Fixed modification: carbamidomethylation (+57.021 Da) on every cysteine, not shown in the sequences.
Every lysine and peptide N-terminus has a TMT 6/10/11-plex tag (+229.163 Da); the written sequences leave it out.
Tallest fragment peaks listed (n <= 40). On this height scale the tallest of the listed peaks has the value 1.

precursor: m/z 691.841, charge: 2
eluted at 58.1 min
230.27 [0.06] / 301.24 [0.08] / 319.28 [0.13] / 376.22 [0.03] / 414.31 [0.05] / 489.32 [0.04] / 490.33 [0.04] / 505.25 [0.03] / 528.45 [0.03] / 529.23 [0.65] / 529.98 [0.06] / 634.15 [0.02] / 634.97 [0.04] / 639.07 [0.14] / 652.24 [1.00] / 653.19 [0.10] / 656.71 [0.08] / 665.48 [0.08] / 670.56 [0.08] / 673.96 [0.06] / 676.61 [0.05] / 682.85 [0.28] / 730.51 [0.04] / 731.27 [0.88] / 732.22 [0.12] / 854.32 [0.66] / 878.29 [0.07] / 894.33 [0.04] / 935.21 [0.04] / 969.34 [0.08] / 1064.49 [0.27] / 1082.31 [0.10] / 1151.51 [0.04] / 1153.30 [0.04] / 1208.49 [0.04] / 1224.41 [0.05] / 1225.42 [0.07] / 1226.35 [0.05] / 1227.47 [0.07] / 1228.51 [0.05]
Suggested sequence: ALDSDFGESGR [99%]
Chemical formula: C55[13C]4H92N15[15N]O22
Theoretical neutral mass: 1381.6677 Da
Backbone bonds with an ion: 8 of 10
Protein: Protocadherin 17 (Pcdh17, Q5HZI5)
Identified fragments: y3 319.28, y5 505.25, y6 652.24, y8 854.32, y9 969.34, y10 1082.31, b1 301.24, b2 414.31, b3 529.23, b5 731.27, b6 878.29, b8 1064.49, b9 1151.51, b10 1208.49, y6-H2O 634.15, precursor-H2O^2 682.85, y6 iso1 653.19, b5 iso1 732.22

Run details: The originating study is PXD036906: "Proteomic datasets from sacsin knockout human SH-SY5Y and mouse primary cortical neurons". In terms of species, the sample is from Mus musculus. Protein cleavage by trypsin. Fragmentation used: CID. Expect fragment mass errors of up to 0.5 m/z.